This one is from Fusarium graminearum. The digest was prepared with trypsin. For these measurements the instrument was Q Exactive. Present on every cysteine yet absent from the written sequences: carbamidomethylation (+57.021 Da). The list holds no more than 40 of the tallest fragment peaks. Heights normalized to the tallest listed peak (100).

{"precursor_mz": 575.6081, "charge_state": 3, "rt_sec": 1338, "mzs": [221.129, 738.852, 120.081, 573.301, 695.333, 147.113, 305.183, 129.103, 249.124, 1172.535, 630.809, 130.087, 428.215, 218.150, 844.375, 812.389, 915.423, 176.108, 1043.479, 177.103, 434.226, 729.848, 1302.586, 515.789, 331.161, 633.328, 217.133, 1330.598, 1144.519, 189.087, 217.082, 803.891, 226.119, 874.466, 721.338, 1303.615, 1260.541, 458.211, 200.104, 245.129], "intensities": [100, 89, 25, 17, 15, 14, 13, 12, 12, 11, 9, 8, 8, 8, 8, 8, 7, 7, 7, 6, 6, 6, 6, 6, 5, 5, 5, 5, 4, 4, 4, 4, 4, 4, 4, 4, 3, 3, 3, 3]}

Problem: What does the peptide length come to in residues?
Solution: Residues: 15.

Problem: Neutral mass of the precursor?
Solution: 1723.802 Da, the result of (m/z minus 1.00728) times 3.

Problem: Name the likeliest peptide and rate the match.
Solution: TFSEDDRIQAQESAK - confident

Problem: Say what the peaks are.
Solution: 120.081 is immonium F | 129.103 is y1-H2O+ | 130.087 is y1-NH3+ | 147.113 is y1+ | 189.087 is internal SE-CO | 200.104 is internal QA | 217.082 is internal SE | 218.150 is y2+ | 221.129 is a2+ | 249.124 is b2+ | 305.183 is y3+ | 434.226 is y4+ | 515.789 is y9++ | 573.301 is y10++ | 630.809 is y11++ | 633.328 is y6+ | 695.333 is y12++ | 729.848 is y13-H2O++ | 738.852 is y13++ | 812.389 is y14++ | 874.466 is y8+

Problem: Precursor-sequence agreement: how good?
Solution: We calculate m/z 575.6077, so the error is +0.7 ppm.

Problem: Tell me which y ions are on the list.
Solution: y1, y2, y3, y4, y6, y8, y9, y10, y11, y12, y13 and y14.

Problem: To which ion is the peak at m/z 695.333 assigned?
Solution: That's y12++ at m/z 695.333, in other words the last 12 residues (EDDRIQAQESAK), charge 2+.

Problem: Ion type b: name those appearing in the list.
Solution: b2.